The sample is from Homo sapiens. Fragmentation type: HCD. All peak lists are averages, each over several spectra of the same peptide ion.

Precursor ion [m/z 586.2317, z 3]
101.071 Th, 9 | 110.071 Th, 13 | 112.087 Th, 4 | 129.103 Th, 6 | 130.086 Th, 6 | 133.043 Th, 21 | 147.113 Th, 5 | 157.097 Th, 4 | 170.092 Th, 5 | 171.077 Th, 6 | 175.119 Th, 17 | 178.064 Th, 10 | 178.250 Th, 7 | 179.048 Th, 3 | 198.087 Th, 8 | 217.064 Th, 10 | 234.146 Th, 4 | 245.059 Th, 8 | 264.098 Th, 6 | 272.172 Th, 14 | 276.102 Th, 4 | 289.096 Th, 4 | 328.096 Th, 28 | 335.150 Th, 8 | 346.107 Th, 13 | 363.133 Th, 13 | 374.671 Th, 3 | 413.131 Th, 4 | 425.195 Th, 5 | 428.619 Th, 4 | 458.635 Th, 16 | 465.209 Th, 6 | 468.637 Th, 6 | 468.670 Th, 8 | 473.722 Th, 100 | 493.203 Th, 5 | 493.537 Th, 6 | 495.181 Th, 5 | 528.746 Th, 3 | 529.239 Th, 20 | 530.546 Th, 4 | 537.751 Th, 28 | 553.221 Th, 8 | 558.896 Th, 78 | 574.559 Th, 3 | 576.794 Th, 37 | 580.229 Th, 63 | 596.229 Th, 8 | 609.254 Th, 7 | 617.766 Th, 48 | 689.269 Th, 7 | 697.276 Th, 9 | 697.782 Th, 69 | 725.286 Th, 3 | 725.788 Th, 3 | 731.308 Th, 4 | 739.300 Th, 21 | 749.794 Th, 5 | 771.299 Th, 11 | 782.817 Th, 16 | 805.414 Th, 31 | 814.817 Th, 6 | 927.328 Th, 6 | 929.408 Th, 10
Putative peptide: QSM(ox)C(cam)C(cam)QPTC(cam)C(cam)RPR
Est. probability: 99%
Also possible: n/a
Formula: C64H109N25O23S5
Calculated mass: 1755.6732 Da
From protein: Keratin-associated protein 4-11 (KRTAP4-11, Q9BYQ6)
Location: 91-103
Explained peaks: 101.07 -> a1 | 112.09 -> immonium R-17 | 133.04 -> immonium C(cam) | 175.12 -> y1 | 198.09 -> b2-18 | 272.17 -> y2 | 289.10 -> internal-C(cam)Q | 346.11 -> b3-17 | 363.13 -> b3 | 374.67 -> y5(2+) | 425.20 -> y6(2+) | 465.21 -> y7-17(2+) | 473.72 -> y7(2+) | 528.75 -> y8-18(2+) | 529.24 -> y8-17(2+) | 537.75 -> y8(2+) | 580.23 -> p-18(3+) | 609.25 -> y9-17(2+) | 617.77 -> y9(2+) | 689.27 -> y10-17(2+) | 697.78 -> y10(2+) | 731.31 -> y5-17 | 739.30 -> y11-64(2+) | 771.30 -> y11(2+) | 782.82 -> y12-64(2+) | 814.82 -> y12(2+) | 929.41 -> y7-17